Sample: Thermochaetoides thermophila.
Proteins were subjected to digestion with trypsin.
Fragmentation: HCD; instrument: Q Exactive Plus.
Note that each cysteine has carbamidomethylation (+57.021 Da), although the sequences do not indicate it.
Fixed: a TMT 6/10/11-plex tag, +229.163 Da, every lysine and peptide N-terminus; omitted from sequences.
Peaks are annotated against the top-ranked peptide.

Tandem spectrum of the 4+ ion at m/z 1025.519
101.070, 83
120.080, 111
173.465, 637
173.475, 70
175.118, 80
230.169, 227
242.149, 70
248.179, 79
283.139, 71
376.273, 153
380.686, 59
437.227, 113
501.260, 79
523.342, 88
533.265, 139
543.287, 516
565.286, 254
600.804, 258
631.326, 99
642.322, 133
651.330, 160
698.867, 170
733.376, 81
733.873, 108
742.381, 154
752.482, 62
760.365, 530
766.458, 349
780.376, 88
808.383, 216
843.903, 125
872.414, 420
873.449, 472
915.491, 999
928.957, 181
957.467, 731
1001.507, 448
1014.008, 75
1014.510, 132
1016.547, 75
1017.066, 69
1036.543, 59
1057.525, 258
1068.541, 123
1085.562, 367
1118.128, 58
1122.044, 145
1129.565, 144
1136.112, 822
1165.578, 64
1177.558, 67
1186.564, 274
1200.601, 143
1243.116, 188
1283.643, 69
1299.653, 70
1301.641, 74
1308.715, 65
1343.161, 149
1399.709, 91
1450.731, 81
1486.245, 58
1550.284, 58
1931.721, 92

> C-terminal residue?
Arginine (R).

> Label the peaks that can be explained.
175.118 = y1 +R; 533.265 = y4 +EQT; 1085.562 = y9; 543.287 = y9^2+; 600.804 = y10^2+ +D; 808.383 = y15^2+; 843.903 = y16^2+ +A; 872.414 = y17^2+ +G; 928.957 = y18^2+ +I; 957.467 = y19^2+ +G; 1014.008 = y20^2+ +L; 1057.525 = y21^2+ +S; 1122.044 = y22^2+ +E; 1186.564 = y23^2+ +E; 1243.116 = y24^2+ +L; 1299.653 = y25^2+ +L; 1343.161 = y26^2+ +S; 1399.709 = y27^2+ +L; 631.326 = b4; 760.365 = b5 +E; 873.449 = b6 +L; 1001.507 = b7 +Q; 1129.565 = b8 +Q; 1200.601 = b9 +A; 1301.641 = b10 +T; 1068.541 = y9-17; 1177.558 = y23-18^2+; 1283.643 = b10-18; 242.149 = internal-LQ; 283.139 = internal-GAGP; 101.070 = immonium Q; 230.169 = intact tag; 1014.510 = y20^2+ isotope

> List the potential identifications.
ASNEELQQATLSLLEESLGIGAGPSSSDPALRDEQTR (99%)

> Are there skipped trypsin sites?
The missed-cleavage count is 1, with no cut after R32.